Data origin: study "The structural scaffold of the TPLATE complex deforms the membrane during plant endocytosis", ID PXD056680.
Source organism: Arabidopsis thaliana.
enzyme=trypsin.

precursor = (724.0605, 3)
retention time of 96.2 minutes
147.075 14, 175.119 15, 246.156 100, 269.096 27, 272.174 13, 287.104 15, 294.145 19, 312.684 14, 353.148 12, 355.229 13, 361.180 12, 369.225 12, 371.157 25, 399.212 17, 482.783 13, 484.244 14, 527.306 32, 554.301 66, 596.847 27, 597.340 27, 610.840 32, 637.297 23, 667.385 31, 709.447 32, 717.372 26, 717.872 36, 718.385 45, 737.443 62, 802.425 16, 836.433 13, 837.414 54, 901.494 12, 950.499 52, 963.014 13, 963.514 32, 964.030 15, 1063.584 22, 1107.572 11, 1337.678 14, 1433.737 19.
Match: [Carbamidomethyl]-RGQKPLPGTDIISLFEDAR
Posterior probability: 70%
Annotation:
- y1, 175.119
- y2, 246.156
- b5++, 312.684
- y3, 361.180
- b6++, 369.225
- internal-PGTD, 371.157
- b3, 399.212
- internal-PGTDI, 484.244
- b4, 527.306
- b10++, 554.301
- b11++, 610.840
- y5, 637.297
- b12++, 667.385
- a6, 709.447
- y13++, 717.372
- y13++ 13C, 717.872
- prec-NH3+++, 718.385
- b6, 737.443
- y7, 837.414
- y8, 950.499
- b17++, 963.014
- y9, 1063.584
- y13, 1433.737